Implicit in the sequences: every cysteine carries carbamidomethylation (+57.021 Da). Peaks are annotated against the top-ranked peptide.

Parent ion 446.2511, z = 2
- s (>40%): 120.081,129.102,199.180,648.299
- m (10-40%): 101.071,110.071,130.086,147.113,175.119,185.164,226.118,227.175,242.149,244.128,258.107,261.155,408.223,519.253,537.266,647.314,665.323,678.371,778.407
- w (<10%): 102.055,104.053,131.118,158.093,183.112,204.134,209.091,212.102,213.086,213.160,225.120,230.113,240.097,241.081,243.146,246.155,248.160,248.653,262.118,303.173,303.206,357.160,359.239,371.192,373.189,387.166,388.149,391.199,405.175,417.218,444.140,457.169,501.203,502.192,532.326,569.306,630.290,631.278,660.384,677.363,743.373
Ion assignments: 199.180 [a2], 648.299 [y5-NH3], 129.102 [y1-H2O], 120.081 [imm. F], 665.323 [y5], 261.155 [y2], 408.223 [y3], 778.407 [y6], 647.314 [y5-H2O], 537.266 [y4], 147.113 [y1], 101.071 [imm. Q], 258.107 [internal QE], 227.175 [b2], 244.128 [y2-NH3], 130.086 [y1-NH3], 242.149 [internal LQ], 519.253 [y4-H2O], 405.175 [internal QEF], 240.097 [internal QE-H2O], 371.192 [internal LQE], 262.118 [internal FN], 387.166 [internal QEF-H2O], 230.113 [internal QE-CO], 391.199 [y3-NH3], 102.055 [imm. E], 243.146 [y2-H2O]
Candidate: LLQEFNK, probability 99%
Modified residues: none
Formula: C41H66N10O12
Calculated monoisotopic mass: 890.4862 Da
Precursor mass error: +1.7 ppm
Bond coverage: 6 of 6
Species: Homo sapiens

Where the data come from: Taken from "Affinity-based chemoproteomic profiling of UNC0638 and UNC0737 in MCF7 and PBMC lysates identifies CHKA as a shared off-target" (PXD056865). Material from Homo sapiens was analysed. Recorded for this sample: strain: peripheral blood mononuclear cells; material: whole cell lysate; extract: affinity pull-down on immobilised UNC0965 (biotinylated UNC0638). The sample was digested using trypsin. The experiment used Q Exactive as its mass spectrometer. Where isotope peaks gave a fragment's charge, it was converted to its singly charged m/z.